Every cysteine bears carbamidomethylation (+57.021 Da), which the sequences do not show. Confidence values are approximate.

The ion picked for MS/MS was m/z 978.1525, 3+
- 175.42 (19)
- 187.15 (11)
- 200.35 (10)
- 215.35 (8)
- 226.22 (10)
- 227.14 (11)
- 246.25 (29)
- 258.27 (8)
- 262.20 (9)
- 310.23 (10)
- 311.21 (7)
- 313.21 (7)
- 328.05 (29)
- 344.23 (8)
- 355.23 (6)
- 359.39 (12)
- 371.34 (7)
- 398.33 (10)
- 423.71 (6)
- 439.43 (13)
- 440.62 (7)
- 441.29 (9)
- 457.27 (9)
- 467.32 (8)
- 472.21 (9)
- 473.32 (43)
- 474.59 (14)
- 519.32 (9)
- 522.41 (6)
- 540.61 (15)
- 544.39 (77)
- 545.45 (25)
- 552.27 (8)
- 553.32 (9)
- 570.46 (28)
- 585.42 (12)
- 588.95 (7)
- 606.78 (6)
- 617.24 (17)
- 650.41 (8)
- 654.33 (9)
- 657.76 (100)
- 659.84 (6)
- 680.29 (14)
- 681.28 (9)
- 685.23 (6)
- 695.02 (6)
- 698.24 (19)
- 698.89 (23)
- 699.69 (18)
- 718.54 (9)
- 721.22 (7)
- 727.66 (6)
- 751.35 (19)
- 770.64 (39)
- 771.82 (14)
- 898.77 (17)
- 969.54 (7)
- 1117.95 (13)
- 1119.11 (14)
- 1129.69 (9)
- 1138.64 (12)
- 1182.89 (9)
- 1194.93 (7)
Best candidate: LLTLEQPQGDSMMTCEQAQLLANLAR selected as M+1, 0.85 or another sequence or form, 0.15
Chemical formula: C122H207N35O42S3; Monoisotopic mass: 2930.4300 Da; Bonds covered: 14 of 25; Protein: Catechol O-methyltransferase domain-containing protein 1 (Comtd1, Q8BIG7); Protein's organism: Mus musculus
Annotation:
  175.42 y1
  227.14 b2
  246.25 y2
  310.23 b3-H2O
  359.39 y3
  441.29 b4
  473.32 y4
  544.39 y5
  545.45 y5 M+1
  570.46 b5
  657.76 y6
  770.64 y7
  771.82 y7 M+1
  898.77 y8
  969.54 y9
  1117.95 y20²⁺
  1182.89 b11
  1194.93 b21²⁺

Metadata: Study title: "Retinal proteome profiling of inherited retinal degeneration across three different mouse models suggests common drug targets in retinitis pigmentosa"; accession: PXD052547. This sample is of Mus musculus origin. The study profiles the retinal proteome of three inherited retinal degeneration mouse models (rd10, RhoP23H/WT and Rpe65 knockout) against age- and sex-matched wild-type mice to find shared disease pathways and drug targets in retinitis pigmentosa. Cohorts were raised at two institutions and measured in three facilities with data-dependent or data-independent acquisition. The runs here are P23H heterozygous retinas from one data-dependent acquisition cohort. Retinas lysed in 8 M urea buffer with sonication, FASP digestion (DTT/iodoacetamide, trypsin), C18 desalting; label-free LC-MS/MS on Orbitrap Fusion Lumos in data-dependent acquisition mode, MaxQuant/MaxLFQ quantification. The sample: material: retina; genotype: RhoP23H/WT heterozygous; health: retinitis pigmentosa model (autosomal dominant). The sample was digested using trypsin. The instrument was Orbitrap Fusion Lumos, and the fragmentation method was HCD. Expect fragment mass errors of up to 0.5 m/z.